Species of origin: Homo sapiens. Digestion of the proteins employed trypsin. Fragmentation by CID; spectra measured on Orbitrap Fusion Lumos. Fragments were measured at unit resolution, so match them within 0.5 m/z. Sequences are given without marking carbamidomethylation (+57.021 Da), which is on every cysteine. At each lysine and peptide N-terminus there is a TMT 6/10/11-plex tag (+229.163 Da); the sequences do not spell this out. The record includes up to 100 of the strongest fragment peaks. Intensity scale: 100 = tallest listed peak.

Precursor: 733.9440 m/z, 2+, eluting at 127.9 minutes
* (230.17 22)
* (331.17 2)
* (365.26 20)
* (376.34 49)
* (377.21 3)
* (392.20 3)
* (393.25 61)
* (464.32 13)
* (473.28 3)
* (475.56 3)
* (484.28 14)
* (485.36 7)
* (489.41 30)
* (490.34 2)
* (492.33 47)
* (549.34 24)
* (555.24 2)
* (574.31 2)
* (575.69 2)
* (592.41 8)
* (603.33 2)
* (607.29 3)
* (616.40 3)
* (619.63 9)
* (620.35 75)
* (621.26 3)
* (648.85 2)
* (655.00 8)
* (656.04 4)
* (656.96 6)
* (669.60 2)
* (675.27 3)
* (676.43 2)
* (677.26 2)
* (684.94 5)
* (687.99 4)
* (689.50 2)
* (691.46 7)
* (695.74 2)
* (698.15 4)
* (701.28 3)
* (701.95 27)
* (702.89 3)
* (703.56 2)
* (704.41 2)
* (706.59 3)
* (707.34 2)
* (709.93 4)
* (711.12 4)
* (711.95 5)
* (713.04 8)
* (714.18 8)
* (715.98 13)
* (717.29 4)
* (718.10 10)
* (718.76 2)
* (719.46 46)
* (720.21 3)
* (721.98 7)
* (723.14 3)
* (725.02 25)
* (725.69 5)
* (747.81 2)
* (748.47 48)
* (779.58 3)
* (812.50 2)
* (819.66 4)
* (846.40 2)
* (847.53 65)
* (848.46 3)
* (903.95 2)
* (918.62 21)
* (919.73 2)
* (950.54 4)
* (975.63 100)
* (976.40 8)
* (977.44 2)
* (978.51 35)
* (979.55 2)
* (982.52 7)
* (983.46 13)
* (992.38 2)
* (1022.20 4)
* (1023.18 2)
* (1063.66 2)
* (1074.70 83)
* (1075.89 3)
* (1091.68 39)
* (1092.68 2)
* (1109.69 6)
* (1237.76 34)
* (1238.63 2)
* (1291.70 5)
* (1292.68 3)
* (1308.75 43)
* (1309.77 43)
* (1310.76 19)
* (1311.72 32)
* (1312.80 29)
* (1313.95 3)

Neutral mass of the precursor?
1465.873 Da [(m/z − 1.00728) × 2].

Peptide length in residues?
9 residues long.

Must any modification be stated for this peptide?
No modification to report.

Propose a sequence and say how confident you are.
YVGAVQMLK
Match probability: 99%

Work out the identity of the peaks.
365.26: a1; 376.34: y1; 377.21: y1 isotope; 393.25: b1; 464.32: a2; 489.41: y2; 490.34: y2 isotope; 492.33: b2; 549.34: b3; 592.41: a4; 620.35: b4 or y3; 691.46: a5; 719.46: b5; 725.02: p-H2O++; 748.47: y4; 847.53: y5; 848.46: y5 isotope; 918.62: y6; 919.73: y6 isotope; 950.54: a7; 975.63: y7; 978.51: b7; 979.55: b7 isotope; 1063.66: a8; 1074.70: y8; 1075.89: y8 isotope; 1091.68: b8; 1092.68: b8 isotope

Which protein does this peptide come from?
Sorting nexin-29 (SNX29, Q8TEQ0), residues 544 to 552.